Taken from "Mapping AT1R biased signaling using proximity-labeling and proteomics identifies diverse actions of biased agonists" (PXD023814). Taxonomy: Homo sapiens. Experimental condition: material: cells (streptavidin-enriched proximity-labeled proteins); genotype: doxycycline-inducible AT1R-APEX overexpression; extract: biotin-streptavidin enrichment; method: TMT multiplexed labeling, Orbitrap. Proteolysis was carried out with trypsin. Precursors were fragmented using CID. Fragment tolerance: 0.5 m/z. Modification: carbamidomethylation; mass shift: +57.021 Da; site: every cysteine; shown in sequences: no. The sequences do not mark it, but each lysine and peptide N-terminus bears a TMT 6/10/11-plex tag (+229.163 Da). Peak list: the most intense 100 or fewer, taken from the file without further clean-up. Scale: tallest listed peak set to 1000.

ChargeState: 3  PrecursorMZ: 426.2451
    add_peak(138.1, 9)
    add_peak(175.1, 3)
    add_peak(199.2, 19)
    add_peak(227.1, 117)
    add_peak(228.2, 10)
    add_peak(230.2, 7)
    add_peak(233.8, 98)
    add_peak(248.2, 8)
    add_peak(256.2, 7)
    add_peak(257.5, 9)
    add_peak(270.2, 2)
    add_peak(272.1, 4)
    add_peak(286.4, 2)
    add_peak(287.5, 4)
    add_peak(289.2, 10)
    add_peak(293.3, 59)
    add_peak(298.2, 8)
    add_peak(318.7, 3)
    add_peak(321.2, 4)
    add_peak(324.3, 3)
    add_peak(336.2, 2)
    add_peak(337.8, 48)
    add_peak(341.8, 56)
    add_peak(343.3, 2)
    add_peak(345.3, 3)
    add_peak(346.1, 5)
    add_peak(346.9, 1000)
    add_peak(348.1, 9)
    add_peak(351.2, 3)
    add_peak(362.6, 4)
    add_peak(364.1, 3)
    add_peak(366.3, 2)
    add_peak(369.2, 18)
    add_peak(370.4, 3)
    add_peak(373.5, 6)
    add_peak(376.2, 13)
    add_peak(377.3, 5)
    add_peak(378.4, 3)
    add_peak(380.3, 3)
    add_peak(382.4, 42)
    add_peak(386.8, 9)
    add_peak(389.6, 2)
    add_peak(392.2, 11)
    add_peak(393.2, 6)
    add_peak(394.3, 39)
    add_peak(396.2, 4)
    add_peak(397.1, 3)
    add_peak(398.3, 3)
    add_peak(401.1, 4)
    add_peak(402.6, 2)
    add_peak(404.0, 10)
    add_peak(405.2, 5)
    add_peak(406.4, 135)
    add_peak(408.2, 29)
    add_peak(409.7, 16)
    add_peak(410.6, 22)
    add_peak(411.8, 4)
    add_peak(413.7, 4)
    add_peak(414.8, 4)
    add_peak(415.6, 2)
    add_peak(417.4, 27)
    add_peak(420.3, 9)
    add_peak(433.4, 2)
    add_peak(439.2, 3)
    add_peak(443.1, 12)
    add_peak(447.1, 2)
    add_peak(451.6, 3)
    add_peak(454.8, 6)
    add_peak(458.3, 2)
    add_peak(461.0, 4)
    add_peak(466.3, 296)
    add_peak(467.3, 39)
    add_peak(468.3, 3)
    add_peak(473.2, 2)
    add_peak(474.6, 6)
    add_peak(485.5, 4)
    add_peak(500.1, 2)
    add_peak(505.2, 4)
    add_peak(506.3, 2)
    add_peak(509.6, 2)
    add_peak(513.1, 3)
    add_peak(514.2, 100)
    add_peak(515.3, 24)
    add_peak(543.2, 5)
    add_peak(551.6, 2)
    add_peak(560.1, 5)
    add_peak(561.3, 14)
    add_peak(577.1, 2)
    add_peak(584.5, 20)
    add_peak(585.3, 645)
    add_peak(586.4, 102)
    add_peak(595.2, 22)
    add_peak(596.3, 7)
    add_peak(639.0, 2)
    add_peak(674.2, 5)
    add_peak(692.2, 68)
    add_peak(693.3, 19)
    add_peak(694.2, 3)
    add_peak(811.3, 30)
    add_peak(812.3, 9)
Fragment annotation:
466.3  y4
233.8  y4(2+)
595.2  y5 +E
692.2  y6 +P
346.9  y6(2+)
382.4  y7(2+) +A
514.2  b4
585.3  b5 +A
293.3  b5(2+)
341.8  b6(2+) +P
811.3  b7 +E
406.4  b7(2+)
337.8  y6-H2O(2+)
467.3  y4 M+1
515.3  b4 M+1
586.4  b5 M+1
596.3  y5 M+1
693.3  y6 M+1
812.3  b7 M+1
Best candidate: AAAAAPEPPPR 0.99
Modified residues: only the fixed ones; Chemical formula: C54[13C]4H94N15[15N]O16; Error: -0.3 ppm; Share of listed intensity explained: 81%; Cleavages seen: 4 of 10; Source protein: Insulin receptor substrate 4 (IRS4, O14654); Residues: 1208-1218; Species: Homo sapiens; Observed mass: 1275.713 Da; Cleavage: one end was not made by the enzyme